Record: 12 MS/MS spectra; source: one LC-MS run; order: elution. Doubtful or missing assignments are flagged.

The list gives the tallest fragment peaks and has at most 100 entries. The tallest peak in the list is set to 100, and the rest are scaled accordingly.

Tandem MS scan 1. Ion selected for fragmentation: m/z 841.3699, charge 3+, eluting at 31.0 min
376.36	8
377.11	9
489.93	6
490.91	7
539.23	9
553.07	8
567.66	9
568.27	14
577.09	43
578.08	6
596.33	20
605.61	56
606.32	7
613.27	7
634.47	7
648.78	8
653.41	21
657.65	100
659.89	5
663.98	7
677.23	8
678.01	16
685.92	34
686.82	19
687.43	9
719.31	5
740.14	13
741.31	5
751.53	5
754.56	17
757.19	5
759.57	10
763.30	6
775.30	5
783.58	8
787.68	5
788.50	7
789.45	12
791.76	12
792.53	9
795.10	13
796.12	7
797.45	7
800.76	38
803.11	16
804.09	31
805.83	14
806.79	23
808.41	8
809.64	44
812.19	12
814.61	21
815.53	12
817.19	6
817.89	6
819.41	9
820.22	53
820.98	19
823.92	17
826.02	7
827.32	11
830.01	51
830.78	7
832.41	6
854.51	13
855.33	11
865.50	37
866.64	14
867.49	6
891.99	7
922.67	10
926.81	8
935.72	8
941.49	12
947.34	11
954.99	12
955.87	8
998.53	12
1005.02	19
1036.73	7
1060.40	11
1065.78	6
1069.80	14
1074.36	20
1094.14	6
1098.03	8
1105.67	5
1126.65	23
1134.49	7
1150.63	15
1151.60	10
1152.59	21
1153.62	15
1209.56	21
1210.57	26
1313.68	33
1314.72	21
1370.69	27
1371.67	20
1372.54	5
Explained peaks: y_4 376.36; y_5 539.23; y_6 596.33; y_7 653.41; y_9 797.45; y_10 854.51; y_11 941.49; y_12 998.53; y_14 1152.59; y_14^2+ 577.09; y_15 1209.56; y_15^2+ 605.61; y_19^2+ 800.76; b_6 865.50; b_10 1150.63; b_11 1313.68; b_12 1370.69; b_12^2+ 685.92; b_18^2+ 891.99; b_19^2+ 935.72; b_22^2+ 1074.36; b_16-H2O^2+ 826.02; b_20-H2O^2+ 954.99; b_6 isotope 866.64; b_10 isotope 1151.60; y_14 isotope 1153.62; b_11 isotope 1314.72; b_12 isotope 1371.67
Interpretation: [TMT6plex]-NM[Oxidation]GGPYGGGNYGPGGSGGSGGYGGRS (prob. 0.99)

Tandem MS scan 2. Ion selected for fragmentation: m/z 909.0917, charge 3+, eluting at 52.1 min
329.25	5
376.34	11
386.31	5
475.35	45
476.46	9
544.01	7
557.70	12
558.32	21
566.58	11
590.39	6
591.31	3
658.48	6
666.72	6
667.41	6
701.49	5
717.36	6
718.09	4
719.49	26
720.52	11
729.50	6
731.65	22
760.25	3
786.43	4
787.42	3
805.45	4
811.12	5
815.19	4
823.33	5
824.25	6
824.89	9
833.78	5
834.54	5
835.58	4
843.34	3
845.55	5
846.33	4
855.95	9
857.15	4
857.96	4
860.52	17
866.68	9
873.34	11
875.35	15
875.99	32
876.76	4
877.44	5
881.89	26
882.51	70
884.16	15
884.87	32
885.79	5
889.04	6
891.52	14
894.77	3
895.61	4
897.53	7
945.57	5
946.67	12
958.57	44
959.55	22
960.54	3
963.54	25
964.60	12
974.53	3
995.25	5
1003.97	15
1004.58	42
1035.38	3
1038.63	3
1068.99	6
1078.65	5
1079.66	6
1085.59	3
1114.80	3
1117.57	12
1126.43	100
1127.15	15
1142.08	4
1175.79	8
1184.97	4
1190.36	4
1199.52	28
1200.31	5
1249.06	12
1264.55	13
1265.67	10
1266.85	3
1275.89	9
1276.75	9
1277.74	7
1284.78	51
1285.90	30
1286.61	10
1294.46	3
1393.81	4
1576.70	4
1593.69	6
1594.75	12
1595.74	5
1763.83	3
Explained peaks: y_1 376.34; y_2 475.35; y_3 590.39; y_4 719.49; y_5 834.54; y_6 963.54; y_7 1078.65; y_9 1264.55; y_10 1393.81; y_12^2+ 884.87; y_19^2+ 1142.08; b_1 329.25; b_2 386.31; b_6 658.48; b_7 729.50; b_8 786.43; b_10 958.57; b_11^2+ 557.70; b_13^2+ 731.65; b_16^2+ 881.89; b_17^2+ 946.67; b_18^2+ 1003.97; b_20^2+ 1126.43; b_21^2+ 1175.79; y_6-H2O 945.57; y_11-H2O 1593.69; y_11-NH3 1594.75; y_2 isotope 476.46; y_4 isotope 720.52; b_10 isotope 959.55; y_6 isotope 964.60; y_9 isotope 1265.67; y_11-NH3 isotope 1595.74
Interpretation: [TMT6plex]-VGGGGTAGGDRW[Dioxidation]EGEDEDEDVK[TMT6plex] (prob. 0.90)

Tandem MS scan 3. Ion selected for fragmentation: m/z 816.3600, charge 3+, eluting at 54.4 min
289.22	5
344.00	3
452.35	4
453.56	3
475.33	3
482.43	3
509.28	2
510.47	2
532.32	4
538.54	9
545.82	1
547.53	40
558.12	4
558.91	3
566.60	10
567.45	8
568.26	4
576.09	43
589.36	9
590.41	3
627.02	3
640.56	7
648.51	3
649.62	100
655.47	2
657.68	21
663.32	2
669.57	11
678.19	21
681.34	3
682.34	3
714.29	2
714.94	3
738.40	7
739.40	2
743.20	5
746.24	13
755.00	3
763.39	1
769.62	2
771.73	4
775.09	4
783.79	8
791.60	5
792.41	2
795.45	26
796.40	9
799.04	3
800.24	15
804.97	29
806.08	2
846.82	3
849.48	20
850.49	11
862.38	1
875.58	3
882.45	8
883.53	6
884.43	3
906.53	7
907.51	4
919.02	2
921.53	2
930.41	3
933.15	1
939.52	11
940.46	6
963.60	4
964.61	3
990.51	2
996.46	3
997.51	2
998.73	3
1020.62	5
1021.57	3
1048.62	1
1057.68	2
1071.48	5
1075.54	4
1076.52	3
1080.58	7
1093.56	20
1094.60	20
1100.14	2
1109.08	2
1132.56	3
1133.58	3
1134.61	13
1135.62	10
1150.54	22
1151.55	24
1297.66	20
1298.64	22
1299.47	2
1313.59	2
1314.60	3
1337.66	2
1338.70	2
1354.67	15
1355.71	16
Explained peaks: y_3 289.22; y_4 452.35; y_5 509.28; y_7 681.34; y_8 738.40; y_9 795.45; y_10 882.45; y_11 939.52; y_12 996.46; y_13 1093.56; y_13^2+ 547.53; y_14 1150.54; y_14^2+ 576.09; y_15 1313.59; y_15^2+ 657.68; y_19^2+ 800.24; b_2 475.33; b_3 532.32; b_4 589.36; b_6 849.48; b_7 906.53; b_8 963.60; b_9 1020.62; b_10 1134.61; b_11 1297.66; b_11^2+ 649.62; b_12 1354.67; b_12^2+ 678.19; b_14^2+ 755.00; y_13-H2O 1075.54; y_13-H2O^2+ 538.54; y_14-H2O 1132.56; b_4 isotope 590.41; y_8 isotope 739.40; y_9 isotope 796.40; b_6 isotope 850.49; b_7 isotope 907.51; y_11 isotope 940.46; b_8 isotope 964.61; y_12 isotope 997.51; b_9 isotope 1021.57; b_10 isotope 1135.62; b_12 isotope 1355.71
Interpretation: [TMT6plex]-NMGGPYGGGNYGPGGSGGS[Formyl]GGYGGR (prob. 0.90)

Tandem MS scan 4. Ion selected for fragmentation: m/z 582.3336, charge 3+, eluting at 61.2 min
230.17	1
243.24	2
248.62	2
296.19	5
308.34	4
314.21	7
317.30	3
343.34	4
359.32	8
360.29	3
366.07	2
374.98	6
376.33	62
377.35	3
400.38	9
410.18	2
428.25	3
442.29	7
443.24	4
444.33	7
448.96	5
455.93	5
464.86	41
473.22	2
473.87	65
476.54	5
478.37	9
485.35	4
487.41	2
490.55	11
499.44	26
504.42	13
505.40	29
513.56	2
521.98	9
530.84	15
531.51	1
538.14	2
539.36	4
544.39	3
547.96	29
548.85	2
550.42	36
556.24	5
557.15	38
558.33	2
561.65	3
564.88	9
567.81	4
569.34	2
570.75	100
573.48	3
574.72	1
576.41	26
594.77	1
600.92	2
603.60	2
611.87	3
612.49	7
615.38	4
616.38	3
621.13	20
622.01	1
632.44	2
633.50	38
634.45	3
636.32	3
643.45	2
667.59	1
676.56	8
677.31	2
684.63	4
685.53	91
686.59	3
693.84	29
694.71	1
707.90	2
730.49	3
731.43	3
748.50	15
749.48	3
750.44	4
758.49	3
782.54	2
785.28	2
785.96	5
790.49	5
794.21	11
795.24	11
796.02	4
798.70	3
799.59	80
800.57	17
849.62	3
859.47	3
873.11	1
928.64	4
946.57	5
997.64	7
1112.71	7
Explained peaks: y_1 376.33; y_2 505.40; y_3 633.50; y_4 748.50; y_5 849.62; y_6 946.57; y_6^2+ 473.87; y_7^2+ 530.84; b_2 444.33; b_5 799.59; b_5^2+ 400.38; b_7 997.64; b_7^2+ 499.44; b_8 1112.71; b_8^2+ 557.15; b_9^2+ 621.13; y_1-NH3 359.32; y_4-H2O 730.49; y_4-NH3 731.43; y_6-H2O^2+ 464.86; y_7-H2O^2+ 521.98; b_7-H2O^2+ 490.55; b_8-H2O^2+ 547.96; b_10-H2O^2+ 676.56; b_4 or b_10^2+ 685.53; p-H2O^3+ 576.41; y_1-NH3 isotope 360.29; y_1 isotope 377.35; y_3 isotope 634.45; y_4 isotope 749.48; b_5 isotope 800.57
Interpretation: [TMT6plex]-TIIQNPTDQQ[Deamidated]K[TMT6plex] (prob. 0.65); or [TMT6plex]-TIIQNPTDQ[Deamidated]QK[TMT6plex] (prob. 0.35)

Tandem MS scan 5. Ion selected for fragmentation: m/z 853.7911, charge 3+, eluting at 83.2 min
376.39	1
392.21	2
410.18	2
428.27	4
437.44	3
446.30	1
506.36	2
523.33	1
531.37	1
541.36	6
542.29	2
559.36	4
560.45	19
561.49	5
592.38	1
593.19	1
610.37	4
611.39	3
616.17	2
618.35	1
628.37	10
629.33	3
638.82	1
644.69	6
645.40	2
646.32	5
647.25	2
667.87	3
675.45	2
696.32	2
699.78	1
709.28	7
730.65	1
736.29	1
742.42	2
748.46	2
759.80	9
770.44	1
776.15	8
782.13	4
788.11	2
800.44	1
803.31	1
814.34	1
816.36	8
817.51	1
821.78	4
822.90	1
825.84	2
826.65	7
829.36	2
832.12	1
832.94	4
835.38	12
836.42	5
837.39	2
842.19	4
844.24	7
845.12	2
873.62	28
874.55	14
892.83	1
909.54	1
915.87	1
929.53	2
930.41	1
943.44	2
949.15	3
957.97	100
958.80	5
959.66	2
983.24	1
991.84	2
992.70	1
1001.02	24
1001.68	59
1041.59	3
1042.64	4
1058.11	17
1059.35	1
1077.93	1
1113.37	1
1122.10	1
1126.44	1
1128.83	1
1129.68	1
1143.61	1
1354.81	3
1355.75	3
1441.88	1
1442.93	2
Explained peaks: y_3 560.45; y_6^2+ 437.44; y_7^2+ 616.17; y_8^2+ 644.69; y_10^2+ 759.80; y_11^2+ 816.36; y_14^2+ 957.97; b_5 559.36; b_6 646.32; b_10 1042.64; b_14^2+ 844.24; b_4-H2O 428.27; b_5-H2O 541.36; b_14-H2O^2+ or b_14-NH3^2+ 835.38; y_6 or y_12^2+ 873.62; y_3 isotope 561.49; b_6 isotope 647.25
Interpretation: ESTQLSPADLTEGK[TMT6plex]PTDPSK[TMT6plex] (prob. 0.99)

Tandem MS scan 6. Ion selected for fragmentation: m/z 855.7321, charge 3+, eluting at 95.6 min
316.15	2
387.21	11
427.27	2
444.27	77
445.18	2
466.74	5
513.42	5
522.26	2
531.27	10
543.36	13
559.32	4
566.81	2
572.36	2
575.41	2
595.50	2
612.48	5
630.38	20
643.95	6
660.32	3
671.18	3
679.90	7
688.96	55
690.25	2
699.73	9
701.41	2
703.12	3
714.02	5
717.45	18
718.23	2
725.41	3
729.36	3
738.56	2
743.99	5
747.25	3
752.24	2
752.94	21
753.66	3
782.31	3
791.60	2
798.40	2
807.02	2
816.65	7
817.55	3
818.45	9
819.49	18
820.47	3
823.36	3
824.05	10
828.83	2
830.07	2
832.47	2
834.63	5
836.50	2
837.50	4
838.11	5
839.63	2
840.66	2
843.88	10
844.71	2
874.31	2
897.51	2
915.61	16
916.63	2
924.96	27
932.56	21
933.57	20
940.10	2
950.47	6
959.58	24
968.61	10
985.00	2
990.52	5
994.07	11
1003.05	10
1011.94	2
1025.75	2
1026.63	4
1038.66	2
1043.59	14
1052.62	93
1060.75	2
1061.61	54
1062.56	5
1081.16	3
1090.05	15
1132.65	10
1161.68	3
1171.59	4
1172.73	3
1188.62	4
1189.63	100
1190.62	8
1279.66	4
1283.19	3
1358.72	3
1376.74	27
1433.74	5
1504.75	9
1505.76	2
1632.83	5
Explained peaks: none
Interpretation: none found

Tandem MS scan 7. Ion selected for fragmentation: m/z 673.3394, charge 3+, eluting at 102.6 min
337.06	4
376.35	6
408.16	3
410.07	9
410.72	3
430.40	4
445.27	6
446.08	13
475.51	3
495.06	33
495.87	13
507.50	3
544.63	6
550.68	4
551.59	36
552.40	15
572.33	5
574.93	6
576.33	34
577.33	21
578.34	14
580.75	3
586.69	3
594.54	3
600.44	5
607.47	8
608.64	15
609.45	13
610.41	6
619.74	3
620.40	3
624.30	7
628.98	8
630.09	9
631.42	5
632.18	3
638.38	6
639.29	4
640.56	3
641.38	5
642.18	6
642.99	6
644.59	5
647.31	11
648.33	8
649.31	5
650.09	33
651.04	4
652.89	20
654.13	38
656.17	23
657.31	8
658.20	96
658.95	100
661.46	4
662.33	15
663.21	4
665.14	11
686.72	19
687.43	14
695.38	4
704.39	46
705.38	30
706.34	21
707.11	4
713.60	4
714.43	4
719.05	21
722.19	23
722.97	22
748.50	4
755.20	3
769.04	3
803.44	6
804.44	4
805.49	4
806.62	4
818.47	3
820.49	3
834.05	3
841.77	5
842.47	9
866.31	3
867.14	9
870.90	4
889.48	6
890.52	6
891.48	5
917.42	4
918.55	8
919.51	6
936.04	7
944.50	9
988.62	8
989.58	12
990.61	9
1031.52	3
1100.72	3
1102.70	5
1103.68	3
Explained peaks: y_4 408.16; y_6 576.33; y_7 647.31; y_8 704.39; y_9 803.44; y_10 917.42; b_5 818.47; b_6 889.48; b_7 988.62; b_7^2+ 495.06; b_8^2+ 551.59; b_9^2+ 608.64; b_10^2+ 658.20; b_11^2+ 686.72; b_12^2+ 722.19; y_8-NH3 687.43; y_9 isotope 804.44
Interpretation: [TMT6plex]-TNC[Carbamidomethyl]NVAVINVGAPAAGM[Oxidation]N (prob. 0.90)

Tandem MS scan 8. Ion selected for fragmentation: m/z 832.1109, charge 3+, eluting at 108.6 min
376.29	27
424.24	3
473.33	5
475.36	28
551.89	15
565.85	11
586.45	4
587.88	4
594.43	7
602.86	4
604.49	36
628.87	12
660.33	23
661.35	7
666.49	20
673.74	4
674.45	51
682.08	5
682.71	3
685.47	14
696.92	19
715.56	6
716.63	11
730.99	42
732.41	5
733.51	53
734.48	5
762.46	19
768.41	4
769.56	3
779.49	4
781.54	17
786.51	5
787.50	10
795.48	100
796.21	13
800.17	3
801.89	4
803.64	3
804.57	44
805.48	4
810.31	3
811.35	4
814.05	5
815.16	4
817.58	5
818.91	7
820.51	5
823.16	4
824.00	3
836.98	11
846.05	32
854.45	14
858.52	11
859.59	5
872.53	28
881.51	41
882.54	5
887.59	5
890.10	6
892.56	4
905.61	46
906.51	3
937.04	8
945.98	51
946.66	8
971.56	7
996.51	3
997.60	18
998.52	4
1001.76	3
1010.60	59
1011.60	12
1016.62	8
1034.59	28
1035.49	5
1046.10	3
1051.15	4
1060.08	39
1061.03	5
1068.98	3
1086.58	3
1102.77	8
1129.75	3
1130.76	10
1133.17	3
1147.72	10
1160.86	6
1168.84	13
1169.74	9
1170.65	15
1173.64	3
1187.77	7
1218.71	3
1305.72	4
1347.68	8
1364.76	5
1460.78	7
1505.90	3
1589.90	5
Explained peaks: y_1 376.29; y_2 475.36; y_3 604.49; y_4 733.51; y_5 804.57; y_6 905.61; y_7 1034.59; y_8 1147.72; y_10 1364.76; y_11^2+ 732.41; b_6 1130.76; b_7 1187.77; b_7^2+ 594.43; b_8^2+ 674.45; b_9 1460.78; b_9^2+ 730.99; b_10 1589.90; b_10^2+ 795.48; b_11^2+ 846.05; b_12^2+ 881.51; b_13^2+ 945.98; b_14^2+ 1010.60; b_15^2+ 1060.08; y_3-H2O 586.45; y_4-H2O 715.56; y_5-NH3 787.50; y_6-H2O 887.59; y_7-H2O 1016.62; b_7-NH3 1170.65; b_11-H2O^2+ 836.98; b_12-H2O^2+ 872.53; b_13-H2O^2+ 937.04; y_4 isotope 734.48; y_5 isotope 805.48; y_6 isotope 906.51; y_7 isotope 1035.49
Interpretation: [TMT6plex]-K[TMT6plex]MED[Dehydrated]SVGC[Carbamidomethyl]LETAEEVK[TMT6plex] (prob. 0.50); or [TMT6plex]-K[TMT6plex]MEDS[Dehydrated]VGC[Carbamidomethyl]LETAEEVK[TMT6plex] (prob. 0.35); or anything else (prob. 0.15)

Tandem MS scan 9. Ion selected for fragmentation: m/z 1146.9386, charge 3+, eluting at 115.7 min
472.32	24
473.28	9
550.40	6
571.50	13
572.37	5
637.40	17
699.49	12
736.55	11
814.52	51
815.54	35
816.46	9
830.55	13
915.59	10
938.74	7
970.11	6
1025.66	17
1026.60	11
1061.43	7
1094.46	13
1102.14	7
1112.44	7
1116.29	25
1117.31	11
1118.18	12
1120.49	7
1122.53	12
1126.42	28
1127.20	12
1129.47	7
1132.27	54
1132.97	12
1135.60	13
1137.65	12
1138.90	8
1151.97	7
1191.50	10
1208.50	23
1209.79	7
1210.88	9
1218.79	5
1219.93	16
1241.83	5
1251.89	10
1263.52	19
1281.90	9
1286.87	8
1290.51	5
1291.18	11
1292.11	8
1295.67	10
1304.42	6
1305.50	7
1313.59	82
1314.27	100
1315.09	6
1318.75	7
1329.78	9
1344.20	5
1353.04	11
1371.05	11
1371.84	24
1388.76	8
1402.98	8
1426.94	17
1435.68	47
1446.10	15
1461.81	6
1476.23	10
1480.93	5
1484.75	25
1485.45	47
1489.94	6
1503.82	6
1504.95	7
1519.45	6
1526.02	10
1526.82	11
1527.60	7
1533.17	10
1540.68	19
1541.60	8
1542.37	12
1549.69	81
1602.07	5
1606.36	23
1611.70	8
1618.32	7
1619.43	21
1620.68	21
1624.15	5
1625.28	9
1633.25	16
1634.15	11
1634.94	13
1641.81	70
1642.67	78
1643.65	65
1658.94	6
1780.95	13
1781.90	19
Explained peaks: y_3 550.40; y_4 637.40; y_5 736.55; y_10 1209.79; y_13 1526.02; y_16 1780.95; y_19^2+ 1061.43; y_25^2+ 1313.59; y_26^2+ 1371.05; b_2 472.32; b_3 571.50; b_4 699.49; b_5 814.52; b_6 915.59; b_11 1318.75; b_14 1658.94; y_9-H2O 1120.49; b_14-NH3 1641.81; y_8 or y_18^2+ 1025.66; b_13-H2O or y_28^2+ 1484.75; b_2 isotope 473.28; b_3 isotope 572.37; y_13 isotope 1526.82; b_14-NH3 isotope 1642.67
Interpretation: [TMT6plex]-IEVQDTSGGTTALRPSASTQALSS[Formyl]SVSSSK[TMT6plex] (prob. 0.40); or [TMT6plex]-IEVQDTSGGTTALRPSASTQALSSS[Formyl]VSSSK[TMT6plex] (prob. 0.40); or [TMT6plex]-IEVQDTSGGTTALRPSASTQALS[Formyl]SSVSSSK[TMT6plex] (prob. 0.10)

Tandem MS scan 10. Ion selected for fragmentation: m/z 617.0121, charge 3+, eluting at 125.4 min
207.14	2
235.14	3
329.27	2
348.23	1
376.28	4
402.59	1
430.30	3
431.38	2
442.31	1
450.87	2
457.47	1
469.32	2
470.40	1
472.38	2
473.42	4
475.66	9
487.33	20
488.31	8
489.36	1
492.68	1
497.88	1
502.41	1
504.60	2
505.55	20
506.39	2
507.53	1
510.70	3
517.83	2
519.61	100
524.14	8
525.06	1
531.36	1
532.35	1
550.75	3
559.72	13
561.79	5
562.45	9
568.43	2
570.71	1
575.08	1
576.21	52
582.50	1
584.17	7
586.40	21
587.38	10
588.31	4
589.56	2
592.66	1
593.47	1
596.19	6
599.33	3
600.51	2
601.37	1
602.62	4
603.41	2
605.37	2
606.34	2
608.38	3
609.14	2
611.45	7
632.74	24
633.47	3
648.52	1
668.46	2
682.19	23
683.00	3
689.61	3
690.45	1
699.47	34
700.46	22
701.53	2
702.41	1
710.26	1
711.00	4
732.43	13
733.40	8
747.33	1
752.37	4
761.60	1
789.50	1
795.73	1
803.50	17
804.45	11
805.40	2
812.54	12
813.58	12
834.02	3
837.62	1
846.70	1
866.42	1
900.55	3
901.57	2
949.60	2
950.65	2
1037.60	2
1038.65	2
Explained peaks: y_4 430.30; y_5 487.33; y_6 586.40; y_7 699.47; y_8 812.54; y_9^2+ 475.66; y_10^2+ 524.14; y_11^2+ 559.72; y_13^2+ 689.61; b_2 472.38; b_4 732.43; b_5 803.50; b_6 900.55; b_7^2+ 519.61; b_8^2+ 576.21; b_9^2+ 632.74; b_10^2+ 682.19; y_5-H2O 469.32; y_5 isotope 488.31; y_6 isotope 587.38; b_4 isotope 733.40; b_5 isotope 804.45; b_6 isotope 901.57
Interpretation: [TMT6plex]-LQ[Deamidated]MEAPHIIVGTPGR (prob. 0.95)

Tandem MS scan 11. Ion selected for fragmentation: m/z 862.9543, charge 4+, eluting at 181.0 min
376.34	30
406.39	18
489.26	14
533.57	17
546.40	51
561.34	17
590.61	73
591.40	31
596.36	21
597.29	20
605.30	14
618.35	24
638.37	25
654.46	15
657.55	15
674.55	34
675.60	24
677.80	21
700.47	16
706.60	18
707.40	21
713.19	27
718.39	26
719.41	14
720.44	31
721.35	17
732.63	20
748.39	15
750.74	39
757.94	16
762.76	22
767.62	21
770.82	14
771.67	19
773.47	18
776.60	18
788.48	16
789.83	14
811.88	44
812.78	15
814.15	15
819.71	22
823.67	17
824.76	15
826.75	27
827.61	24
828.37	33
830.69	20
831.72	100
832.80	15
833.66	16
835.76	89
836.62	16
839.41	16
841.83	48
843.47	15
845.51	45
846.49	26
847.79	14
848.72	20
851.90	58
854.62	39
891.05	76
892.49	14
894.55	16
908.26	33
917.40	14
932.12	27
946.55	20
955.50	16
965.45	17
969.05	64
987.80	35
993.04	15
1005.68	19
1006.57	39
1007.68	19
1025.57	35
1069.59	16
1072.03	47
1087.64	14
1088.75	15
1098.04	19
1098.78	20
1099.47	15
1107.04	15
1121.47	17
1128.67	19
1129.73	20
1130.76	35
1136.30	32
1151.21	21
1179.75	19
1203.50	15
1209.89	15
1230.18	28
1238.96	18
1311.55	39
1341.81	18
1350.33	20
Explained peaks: y_1 376.34; y_2 489.26; y_3 546.40; y_4 674.55; y_5 811.88; y_12^2+ 841.83; y_15^2+ 1005.68; b_3 831.72; b_5^2+ 533.57; b_6 1179.75; b_6^2+ 590.61; b_8^2+ 720.44; b_10^2+ 835.76; b_13^2+ 993.04; b_21^3+ 987.80; y_4-NH3 657.55; a_2 706.60; y_5 isotope 812.78; b_3 isotope 832.80
Interpretation: [TMT6plex]-FK[TMT6plex]PAYNPYTEPSMEVFS[Formyl]YHQGLK[TMT6plex] (prob. 0.50); or [TMT6plex]-FK[TMT6plex]PAYNPYTEPS[Formyl]MEVFSYHQGLK[TMT6plex] (prob. 0.35); or anything else (prob. 0.15)

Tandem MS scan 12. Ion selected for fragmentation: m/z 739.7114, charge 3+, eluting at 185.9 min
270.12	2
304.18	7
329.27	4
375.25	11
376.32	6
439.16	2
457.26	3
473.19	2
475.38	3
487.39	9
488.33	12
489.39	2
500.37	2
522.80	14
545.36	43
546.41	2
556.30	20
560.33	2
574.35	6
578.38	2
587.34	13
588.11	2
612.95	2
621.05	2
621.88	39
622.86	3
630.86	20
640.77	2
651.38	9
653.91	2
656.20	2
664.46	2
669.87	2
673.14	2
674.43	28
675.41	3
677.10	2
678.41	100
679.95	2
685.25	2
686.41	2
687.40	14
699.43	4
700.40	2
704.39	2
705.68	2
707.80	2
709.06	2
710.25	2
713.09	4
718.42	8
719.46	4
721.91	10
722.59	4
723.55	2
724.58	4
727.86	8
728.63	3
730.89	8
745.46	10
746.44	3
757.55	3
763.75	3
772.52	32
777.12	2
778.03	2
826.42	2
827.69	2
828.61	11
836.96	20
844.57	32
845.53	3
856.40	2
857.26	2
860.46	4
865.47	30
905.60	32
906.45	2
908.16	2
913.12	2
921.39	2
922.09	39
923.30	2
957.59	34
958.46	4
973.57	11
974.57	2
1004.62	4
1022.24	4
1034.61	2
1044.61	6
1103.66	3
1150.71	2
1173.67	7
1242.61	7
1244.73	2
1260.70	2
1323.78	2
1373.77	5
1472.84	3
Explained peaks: y_2 304.18; y_3 375.25; y_4 488.33; y_5 545.36; y_6 674.43; y_7 745.46; y_8 844.57; y_10^2+ 522.80; y_12 1244.73; b_6 860.46; b_7 973.57; b_7^2+ 487.39; b_10^2+ 630.86; b_11 1373.77; b_11^2+ 687.40; b_12 1472.84; b_13^2+ 772.52; b_14^2+ 836.96; b_15^2+ 865.47; b_16^2+ 922.09; b_18^2+ 1022.24; y_8-H2O 826.42; b_10-H2O 1242.61; b_10-H2O^2+ 621.88; b_11-H2O^2+ 678.41; a_5 718.42; y_11^2+ or b_9^2+ 587.34; y_9 or b_17^2+ 957.59; y_4 isotope 489.39; y_5 isotope 546.41; y_6 isotope 675.41; y_8 isotope 845.53; b_7 isotope 974.57
Interpretation: [TMT6plex]-DTNGENIAESLVAEGLAT[Formyl]R (prob. 0.90)

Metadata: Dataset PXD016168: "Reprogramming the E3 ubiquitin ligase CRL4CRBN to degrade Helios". The origin of the sample is Homo sapiens. Urea lysis, reduction/alkylation, methanol/chloroform precipitation, LysC/trypsin digestion, TMT 11-plex labelling, high-pH reversed-phase fractionation into 24 pooled fractions; nanoLC 190 min gradient on Orbitrap Fusion Lumos. Experimental condition: run type: fraction series; strain: Jurkat; material: cells; health: T-cell acute lymphoblastic leukemia cell line; time: 4 hours; tmt channels: vehicle (DMSO) x3, ALV1 1 µM, ALV2 1 µM; fraction: 13. The digestion used trypsin. Recorded with CID fragmentation (instrument: Orbitrap Fusion Lumos). Fragment masses are of low resolution, good to about 0.5 m/z.